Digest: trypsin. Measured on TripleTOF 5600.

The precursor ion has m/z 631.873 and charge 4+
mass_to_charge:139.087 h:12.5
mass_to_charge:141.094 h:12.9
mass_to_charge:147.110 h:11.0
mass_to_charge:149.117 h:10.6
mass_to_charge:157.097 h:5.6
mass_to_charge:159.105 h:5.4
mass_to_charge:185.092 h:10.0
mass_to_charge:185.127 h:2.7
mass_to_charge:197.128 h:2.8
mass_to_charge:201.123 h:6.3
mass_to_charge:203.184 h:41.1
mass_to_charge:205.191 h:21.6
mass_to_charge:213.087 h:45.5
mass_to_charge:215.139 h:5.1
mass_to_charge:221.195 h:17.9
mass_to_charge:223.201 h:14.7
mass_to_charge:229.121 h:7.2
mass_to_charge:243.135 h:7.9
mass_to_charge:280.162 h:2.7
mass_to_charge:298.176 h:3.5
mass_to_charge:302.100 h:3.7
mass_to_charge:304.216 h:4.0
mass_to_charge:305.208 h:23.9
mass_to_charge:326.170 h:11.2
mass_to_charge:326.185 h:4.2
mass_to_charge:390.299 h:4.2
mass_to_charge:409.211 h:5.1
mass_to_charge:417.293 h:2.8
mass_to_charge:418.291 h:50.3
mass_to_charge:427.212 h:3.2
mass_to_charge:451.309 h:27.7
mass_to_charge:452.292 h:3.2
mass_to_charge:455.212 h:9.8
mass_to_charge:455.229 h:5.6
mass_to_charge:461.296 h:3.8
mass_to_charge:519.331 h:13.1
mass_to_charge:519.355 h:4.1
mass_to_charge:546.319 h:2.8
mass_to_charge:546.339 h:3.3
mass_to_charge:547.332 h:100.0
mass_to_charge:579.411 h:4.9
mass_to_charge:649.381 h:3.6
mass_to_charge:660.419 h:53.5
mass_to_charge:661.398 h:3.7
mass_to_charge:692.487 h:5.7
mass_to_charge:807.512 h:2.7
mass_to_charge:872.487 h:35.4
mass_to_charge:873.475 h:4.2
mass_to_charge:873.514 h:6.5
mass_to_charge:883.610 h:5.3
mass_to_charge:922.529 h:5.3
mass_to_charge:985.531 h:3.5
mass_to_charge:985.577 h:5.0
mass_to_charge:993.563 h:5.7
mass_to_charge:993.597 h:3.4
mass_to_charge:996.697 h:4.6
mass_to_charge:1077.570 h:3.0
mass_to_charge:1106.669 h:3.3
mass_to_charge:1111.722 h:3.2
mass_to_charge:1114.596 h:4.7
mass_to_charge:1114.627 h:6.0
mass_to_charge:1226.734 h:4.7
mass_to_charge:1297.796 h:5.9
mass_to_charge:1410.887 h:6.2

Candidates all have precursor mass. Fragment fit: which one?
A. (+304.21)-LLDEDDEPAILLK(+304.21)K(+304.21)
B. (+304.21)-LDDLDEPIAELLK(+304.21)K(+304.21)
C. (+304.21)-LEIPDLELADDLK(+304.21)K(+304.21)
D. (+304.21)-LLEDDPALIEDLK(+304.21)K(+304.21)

Answer: C
How many b and y ions does each candidate match? 3 for A, 3 for B, 12 for C and 5 for D.

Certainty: confident
Marked peaks: 305.208 (cleaved tag) | 326.170 (internal-IPD) | 390.299 (a1) | 418.291 (b1) | 451.309 (y1) | 455.212 (internal-EIPD) | 519.355 (a2) | 547.332 (b2) | 660.419 (b3) | 872.487 (b5) | 883.610 (y2) | 985.577 (b6) | 996.697 (y3) | 1111.722 (y4) | 1114.627 (b7) | 1226.734 (y5) | 1297.796 (y6) | 1410.887 (y7)